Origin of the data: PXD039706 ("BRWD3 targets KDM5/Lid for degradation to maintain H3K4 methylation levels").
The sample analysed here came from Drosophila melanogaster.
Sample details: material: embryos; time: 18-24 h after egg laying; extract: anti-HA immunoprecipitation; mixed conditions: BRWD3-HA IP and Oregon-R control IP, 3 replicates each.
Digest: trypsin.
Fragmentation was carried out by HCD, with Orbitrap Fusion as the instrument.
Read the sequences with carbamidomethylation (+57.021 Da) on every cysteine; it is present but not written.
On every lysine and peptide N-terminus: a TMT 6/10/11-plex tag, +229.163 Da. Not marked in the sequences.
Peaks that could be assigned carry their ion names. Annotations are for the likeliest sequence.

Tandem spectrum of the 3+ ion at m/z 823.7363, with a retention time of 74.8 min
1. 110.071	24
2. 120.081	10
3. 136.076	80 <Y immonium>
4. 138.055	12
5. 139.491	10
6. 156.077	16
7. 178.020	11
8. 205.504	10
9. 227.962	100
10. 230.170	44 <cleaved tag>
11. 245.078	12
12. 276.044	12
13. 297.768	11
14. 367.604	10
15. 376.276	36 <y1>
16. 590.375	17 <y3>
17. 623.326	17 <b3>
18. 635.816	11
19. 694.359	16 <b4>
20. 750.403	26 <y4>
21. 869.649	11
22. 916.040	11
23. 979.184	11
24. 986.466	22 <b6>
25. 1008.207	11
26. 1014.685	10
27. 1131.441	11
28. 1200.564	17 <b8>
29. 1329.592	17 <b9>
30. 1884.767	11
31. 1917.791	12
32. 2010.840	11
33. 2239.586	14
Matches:
1) TEYAEYVDEYNLCVDK [99%]
Modifications: only the fixed ones | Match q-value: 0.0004 | Measured neutral mass: 2468.187 Da